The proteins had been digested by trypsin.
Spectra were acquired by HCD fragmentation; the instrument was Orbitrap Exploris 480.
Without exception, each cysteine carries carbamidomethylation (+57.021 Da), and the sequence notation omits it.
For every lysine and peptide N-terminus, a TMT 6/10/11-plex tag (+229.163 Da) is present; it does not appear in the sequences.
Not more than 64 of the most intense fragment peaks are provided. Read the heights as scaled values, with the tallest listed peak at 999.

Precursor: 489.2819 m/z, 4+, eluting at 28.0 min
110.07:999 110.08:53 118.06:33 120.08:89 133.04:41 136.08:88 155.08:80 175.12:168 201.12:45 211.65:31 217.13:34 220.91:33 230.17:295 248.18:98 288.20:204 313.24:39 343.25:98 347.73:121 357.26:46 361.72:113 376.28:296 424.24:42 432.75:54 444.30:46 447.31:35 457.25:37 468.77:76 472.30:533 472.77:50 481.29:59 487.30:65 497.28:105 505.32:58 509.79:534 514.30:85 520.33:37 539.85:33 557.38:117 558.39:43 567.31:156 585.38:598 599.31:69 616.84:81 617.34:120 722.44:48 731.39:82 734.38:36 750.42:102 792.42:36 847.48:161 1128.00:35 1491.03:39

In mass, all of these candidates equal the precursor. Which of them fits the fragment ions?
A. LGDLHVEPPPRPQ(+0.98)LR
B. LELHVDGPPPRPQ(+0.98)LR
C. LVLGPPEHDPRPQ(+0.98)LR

LELHVDGPPPRPQ(+0.98)LR, choice B. Compare the matched b and y ions: 7 for A, 16 for B and 4 for C.

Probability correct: 98%
Fragment ions: imm. H at 110.07, internal-GP at 155.08, y1 at 175.12, tag ion at 230.17, y2 at 288.20, b1 at 343.25, b4++ at 361.72, y7-NH3++ at 424.24, y7++ at 432.75, a2 at 444.30, y12+++ at 457.25, b6++ at 468.77, b2 at 472.30, y8-NH3++ at 472.77, y8++ at 481.29, b7++ at 497.28, y9++ at 509.79, y4 at 514.30, a3 at 557.38, y10++ at 567.31, b3 at 585.38, y11++ at 616.84, y11++ 13C at 617.34, b4 at 722.44, y6-NH3 at 750.42, y7-NH3 at 847.48